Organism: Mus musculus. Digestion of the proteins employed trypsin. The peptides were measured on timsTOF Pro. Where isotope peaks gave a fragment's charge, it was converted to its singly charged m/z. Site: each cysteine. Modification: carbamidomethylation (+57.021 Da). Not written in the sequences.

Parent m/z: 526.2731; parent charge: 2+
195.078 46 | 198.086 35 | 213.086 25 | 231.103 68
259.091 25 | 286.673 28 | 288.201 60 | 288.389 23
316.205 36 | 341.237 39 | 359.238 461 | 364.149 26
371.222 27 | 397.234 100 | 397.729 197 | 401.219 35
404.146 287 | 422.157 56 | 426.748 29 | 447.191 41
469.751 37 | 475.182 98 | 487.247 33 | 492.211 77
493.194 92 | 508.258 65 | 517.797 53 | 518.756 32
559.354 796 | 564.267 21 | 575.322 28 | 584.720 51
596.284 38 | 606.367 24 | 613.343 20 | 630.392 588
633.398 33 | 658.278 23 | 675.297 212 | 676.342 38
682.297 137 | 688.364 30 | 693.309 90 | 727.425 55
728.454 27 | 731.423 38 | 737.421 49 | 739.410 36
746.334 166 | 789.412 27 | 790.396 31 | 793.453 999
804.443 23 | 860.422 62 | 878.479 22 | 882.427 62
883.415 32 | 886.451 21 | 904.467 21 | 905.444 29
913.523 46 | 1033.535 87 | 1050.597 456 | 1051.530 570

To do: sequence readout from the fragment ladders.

The precursor at m/z 526.2731 with charge 2+ has a neutral mass of 1050.532 Da.

y fragments, read from the C-terminus, starting with one water and one proton (19.018):
y2 288.201: +269.183 = perhaps L/I + R (order unknown)
y3 359.238: +71.037 = A
y? 559.354: +200.116 = perhaps L/I + S, or T + V (order unknown)
y? 630.392: +71.038 = A
y? 793.453: +163.061 = Y
Delta mass, final y ion to intact peptide (MH+): 258.09 = possibly E + E

Take a proton (1.007) as the start and read the b series from the N-terminus:
b2 259.091: +258.084 = possibly E + E
b3 422.157: +163.066 = Y
b4 493.194: +71.037 = A
b? 693.309: +200.115 = perhaps L/I + S, or T + V (order unknown)
From the last b ion to the whole peptide (MH+ - H2O): 340.22 = residues not identified by this step

Sequence with mass gaps: [258.084]YA[200.115]A[269.183].

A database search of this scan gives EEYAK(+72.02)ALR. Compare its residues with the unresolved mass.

The gap of 258.084 is EE, calculated 258.085.
The gap of 200.115 is K(+72.02), calculated 200.116.
The gap of 269.183 is LR, calculated 269.185.
Peptide mass: 1050.535 Da (calculated).

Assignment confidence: fairly confident
Labelled peaks: 259.091: b2; 288.201: y2; 359.238: y3; 364.149: int(EYA); 397.234: y6 2+; 404.146: b3-H2O; 422.157: b3; 475.182: b4-H2O; 493.194: b4; 559.354: y4; 564.267: int(EYAK(+72.02)); 630.392: y5; 675.297: b5-H2O; 693.309: b5; 746.334: b6-H2O; 793.453: y6